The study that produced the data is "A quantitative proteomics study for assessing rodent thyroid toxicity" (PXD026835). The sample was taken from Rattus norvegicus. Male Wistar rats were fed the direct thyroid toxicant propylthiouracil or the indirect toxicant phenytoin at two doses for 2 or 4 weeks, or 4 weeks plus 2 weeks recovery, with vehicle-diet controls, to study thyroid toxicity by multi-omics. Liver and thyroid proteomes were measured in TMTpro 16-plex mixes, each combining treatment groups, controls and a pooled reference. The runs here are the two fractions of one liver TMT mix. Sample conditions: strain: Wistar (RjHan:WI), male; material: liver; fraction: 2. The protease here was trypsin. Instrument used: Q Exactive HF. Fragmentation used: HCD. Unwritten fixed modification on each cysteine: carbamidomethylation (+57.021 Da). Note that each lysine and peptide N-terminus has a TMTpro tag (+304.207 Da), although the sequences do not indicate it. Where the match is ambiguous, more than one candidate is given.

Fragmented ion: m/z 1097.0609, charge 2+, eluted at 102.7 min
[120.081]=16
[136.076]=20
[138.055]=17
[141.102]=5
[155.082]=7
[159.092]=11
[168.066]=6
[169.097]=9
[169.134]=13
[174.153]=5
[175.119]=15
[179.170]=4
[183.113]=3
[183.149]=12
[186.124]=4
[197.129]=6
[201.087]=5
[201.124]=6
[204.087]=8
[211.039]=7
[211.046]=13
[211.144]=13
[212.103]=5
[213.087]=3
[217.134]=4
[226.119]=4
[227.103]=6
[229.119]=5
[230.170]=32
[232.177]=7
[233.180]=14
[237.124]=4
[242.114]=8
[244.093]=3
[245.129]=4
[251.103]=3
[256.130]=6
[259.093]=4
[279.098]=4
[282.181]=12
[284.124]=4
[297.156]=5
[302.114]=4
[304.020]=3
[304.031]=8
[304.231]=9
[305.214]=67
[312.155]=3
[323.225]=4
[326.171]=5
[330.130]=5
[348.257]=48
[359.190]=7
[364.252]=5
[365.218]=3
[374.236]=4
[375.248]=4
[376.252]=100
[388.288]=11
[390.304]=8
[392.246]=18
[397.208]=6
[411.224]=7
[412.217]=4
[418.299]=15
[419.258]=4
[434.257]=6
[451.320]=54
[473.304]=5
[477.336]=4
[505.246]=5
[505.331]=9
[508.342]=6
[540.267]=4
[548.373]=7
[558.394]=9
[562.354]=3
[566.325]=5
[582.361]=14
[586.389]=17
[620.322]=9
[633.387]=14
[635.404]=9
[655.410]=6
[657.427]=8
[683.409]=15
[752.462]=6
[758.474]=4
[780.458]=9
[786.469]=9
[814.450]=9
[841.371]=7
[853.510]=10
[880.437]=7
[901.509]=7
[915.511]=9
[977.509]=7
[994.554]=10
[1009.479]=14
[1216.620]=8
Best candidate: APLAEEWDYMTMK, 0.99
Share of listed intensity explained: 43%
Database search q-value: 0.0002
Measured neutral mass: 2192.107 Da
Marked peaks: 376.252 b1, 305.214 tag ion, 451.320 y1, 348.257 a1, 136.076 Y immonium, 586.389 b3, 683.409 y3, 582.361 y2, 282.181 internal-PLA, 159.092 W immonium, 786.469 b5, 814.450 y4, 558.394 a3, 915.511 b6, 657.427 b4, 1216.620 b8, 977.509 y5, 411.224 internal-PLAE, 473.304 b2, 330.130 internal-AEE, 540.267 internal-PLAEE, 758.474 a5
Likely interfering peptide: SIQFVDWCPTGFK, charge 2, m/z 1097.09; its peaks: 505.331 b2, 633.387 b3, 655.410 y3, 780.458 b4, 853.510 y5, 994.554 b6